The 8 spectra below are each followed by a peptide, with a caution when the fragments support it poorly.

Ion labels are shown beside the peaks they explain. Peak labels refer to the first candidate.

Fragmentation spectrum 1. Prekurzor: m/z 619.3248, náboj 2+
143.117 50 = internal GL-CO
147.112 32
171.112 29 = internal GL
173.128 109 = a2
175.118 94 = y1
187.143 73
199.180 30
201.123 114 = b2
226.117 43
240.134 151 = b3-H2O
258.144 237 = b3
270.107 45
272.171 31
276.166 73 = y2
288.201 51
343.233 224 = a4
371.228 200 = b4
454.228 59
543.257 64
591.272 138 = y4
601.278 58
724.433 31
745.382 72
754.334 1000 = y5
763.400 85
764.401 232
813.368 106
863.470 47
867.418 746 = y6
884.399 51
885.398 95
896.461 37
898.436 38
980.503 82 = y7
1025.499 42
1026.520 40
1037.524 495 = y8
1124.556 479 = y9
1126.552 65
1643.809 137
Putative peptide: ISGLIYE[Carbamidomethyl]ETR
Posterior probability: 0.35
Other possibilities: ISGLIYEE[Carbamidomethyl]TR (confidence 0.35)

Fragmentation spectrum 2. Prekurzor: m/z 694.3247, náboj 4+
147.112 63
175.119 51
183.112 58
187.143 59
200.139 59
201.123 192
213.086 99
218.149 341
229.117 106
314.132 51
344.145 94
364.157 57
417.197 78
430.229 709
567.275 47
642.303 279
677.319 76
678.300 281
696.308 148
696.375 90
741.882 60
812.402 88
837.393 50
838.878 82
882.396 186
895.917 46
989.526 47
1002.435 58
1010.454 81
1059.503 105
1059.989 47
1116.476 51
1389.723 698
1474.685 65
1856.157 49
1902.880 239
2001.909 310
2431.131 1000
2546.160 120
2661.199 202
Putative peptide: no confident match

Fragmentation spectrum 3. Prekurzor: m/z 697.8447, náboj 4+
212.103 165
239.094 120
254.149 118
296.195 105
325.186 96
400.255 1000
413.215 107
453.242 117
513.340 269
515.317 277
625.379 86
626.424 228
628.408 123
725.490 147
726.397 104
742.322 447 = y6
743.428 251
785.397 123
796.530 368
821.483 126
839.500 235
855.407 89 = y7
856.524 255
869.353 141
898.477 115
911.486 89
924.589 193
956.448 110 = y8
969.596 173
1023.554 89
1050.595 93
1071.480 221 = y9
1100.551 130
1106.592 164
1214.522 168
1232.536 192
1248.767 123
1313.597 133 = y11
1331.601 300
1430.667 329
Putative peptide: AC[Carbamidomethyl]RLAKAAFDDAIAELDTLSEESYK via the M+1 peak
Posterior probability: 0.60

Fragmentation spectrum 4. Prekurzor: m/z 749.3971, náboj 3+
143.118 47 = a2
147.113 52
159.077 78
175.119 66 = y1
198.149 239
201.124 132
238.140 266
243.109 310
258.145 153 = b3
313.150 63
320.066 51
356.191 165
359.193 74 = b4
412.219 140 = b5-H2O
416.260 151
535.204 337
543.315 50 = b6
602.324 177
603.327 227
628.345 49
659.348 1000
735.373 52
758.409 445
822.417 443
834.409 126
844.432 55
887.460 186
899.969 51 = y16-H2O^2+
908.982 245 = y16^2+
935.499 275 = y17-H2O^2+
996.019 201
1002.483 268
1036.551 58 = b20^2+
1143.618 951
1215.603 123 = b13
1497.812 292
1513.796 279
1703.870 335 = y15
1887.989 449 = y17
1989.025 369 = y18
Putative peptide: LGSTAIGIQTSEGVC[Carbamidomethyl]LAVEK[Carbamidomethyl]R
Posterior probability: 0.25
Other possibilities: LGSTAIGIQTSEGVC[Carbamidomethyl]LAVE[Carbamidomethyl]KR (confidence 0.05); LGSTAIGIQTSE[Carbamidomethyl]GVC[Carbamidomethyl]LAVEKR (confidence 0.05)

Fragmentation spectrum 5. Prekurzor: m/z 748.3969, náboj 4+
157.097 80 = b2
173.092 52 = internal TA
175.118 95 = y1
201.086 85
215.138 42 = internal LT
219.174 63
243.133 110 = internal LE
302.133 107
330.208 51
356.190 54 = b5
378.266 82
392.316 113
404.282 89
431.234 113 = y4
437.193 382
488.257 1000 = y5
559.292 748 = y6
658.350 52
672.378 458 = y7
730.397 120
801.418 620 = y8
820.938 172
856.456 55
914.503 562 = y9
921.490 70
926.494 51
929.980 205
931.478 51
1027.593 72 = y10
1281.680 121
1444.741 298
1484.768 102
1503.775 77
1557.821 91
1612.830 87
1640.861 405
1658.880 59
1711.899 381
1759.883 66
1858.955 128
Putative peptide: VGAGAPVYMAAVLEYLTAE[Carbamidomethyl]ILELAGNAAR
Posterior probability: 0.15
Other possibilities: VGAGAPVYMAAVLE[Carbamidomethyl]YLTAEILELAGNAAR (confidence 0.15)

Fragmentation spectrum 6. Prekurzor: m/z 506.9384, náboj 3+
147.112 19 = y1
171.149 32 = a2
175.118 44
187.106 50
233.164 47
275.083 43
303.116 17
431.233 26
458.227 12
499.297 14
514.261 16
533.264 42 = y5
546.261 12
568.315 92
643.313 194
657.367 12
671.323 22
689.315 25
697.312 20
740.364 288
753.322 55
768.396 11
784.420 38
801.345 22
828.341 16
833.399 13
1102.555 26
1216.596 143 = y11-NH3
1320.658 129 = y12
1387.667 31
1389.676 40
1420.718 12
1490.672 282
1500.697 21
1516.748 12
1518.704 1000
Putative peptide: VVSSIEQK[Methyl]TEGAEK
Posterior probability: 0.30
Other possibilities: VVSSIE[Methyl]QKTEGAEK (confidence 0.05)

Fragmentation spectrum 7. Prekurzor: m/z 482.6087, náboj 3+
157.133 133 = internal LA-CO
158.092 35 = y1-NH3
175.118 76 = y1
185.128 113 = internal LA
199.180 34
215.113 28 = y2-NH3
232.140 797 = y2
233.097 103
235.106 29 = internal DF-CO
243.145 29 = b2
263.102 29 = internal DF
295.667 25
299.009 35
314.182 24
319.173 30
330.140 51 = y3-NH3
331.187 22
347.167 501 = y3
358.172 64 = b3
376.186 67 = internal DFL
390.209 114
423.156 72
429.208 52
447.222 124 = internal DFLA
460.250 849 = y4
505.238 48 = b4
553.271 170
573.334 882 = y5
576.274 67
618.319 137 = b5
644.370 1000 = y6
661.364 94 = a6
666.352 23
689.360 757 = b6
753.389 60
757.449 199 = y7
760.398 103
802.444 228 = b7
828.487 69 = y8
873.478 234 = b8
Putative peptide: [Carbamidomethyl]-GKDFLALALLDGR
Posterior probability: 0.50
Other possibilities: GK[Carbamidomethyl]DFLALALLDGR (confidence 0.20)

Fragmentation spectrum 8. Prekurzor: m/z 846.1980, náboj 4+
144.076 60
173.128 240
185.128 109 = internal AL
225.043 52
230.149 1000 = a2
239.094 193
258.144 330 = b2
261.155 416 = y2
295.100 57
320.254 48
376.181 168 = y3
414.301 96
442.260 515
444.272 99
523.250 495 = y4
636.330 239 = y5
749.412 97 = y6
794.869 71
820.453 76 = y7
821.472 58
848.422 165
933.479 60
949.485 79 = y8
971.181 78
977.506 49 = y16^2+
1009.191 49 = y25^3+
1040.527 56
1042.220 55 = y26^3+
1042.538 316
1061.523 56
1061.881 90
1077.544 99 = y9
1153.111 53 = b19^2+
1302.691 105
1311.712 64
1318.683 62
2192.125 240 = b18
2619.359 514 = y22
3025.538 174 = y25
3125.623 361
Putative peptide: [Carbamidomethyl]-SIVDYKPNLDLLEQQHQLIQEALIFDNK
Posterior probability: 0.35

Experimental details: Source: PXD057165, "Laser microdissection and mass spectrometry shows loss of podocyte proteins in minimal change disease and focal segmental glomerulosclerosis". organism=Homo sapiens. Protease: trypsin. Instrument used: Q Exactive.